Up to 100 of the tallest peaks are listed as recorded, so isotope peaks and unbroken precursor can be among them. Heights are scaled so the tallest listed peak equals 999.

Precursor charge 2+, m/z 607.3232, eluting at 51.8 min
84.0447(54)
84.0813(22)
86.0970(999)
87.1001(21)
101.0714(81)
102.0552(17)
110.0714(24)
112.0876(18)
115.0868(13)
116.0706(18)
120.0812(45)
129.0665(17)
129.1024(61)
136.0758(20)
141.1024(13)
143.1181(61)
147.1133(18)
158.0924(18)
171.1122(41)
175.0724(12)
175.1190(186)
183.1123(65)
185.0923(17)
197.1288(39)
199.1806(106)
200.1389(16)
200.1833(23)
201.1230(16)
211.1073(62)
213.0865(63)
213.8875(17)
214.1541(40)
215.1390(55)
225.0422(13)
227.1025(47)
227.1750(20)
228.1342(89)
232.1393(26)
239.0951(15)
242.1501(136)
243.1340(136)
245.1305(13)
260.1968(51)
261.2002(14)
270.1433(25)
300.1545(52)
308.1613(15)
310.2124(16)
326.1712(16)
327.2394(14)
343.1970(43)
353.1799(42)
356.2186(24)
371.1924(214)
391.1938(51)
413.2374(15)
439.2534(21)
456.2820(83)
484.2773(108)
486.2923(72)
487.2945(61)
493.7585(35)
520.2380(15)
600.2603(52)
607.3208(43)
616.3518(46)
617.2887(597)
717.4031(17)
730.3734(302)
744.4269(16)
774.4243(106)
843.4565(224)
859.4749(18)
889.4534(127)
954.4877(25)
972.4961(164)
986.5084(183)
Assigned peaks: 84.0447 is Imm-E-H2O; 86.0970 is Imm-L/I; 87.1001 is Imm-L/I 13C; 101.0714 is a2; 102.0552 is Imm-E; 112.0876 is Imm-R-NH3; 129.0665 is b2; 143.1181 is int. GI-CO; 158.0924 is y1-NH3; 171.1122 is int. GI; 175.1190 is y1; 199.1806 is int. II-CO; 200.1833 is int. II-CO 13C; 214.1541 is a3; 215.1390 is int. IE-CO; 227.1025 is int. PE; 227.1750 is int. II; 242.1501 is b3; 243.1340 is int. IE; 300.1545 is int. GIE; 343.1970 is a4; 353.1799 is b4-H2O; 356.2186 is int. IEI; 371.1924 is b4; 391.1938 is y3; 413.2374 is int. GIEI; 456.2820 is a5; 484.2773 is b5; 520.2380 is y4; 600.2603 is y5-NH3; 607.3208 is prec(2+); 617.2887 is y5; 730.3734 is y6; 843.4565 is y7; 954.4877 is y8-H2O; 972.4961 is y8
Potential peptides:
  AGIEIIPESER: near certain
Modifications: none; Formula: C52H88N14O19; Theoretical neutral mass: 1212.6350 Da; Mass error: -2.6 ppm; Share of listed intensity explained: 73%; Bond coverage: 8 of 10; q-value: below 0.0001; Residues the ladder does not order: A1-G2, S9-E10
Probable co-eluting peptide: LNPDGTGWVVR (2+), giving 228.1342 is b2; 717.4031 is y6; 774.4243 is y7; 889.4534 is y8; 986.5084 is y9

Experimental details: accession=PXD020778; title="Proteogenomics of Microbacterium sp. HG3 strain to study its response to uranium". Source organism: Microbacterium sp. Recorded for this sample: strain: HG3. Digestion was done with trypsin. The spectra were recorded on Q Exactive HF.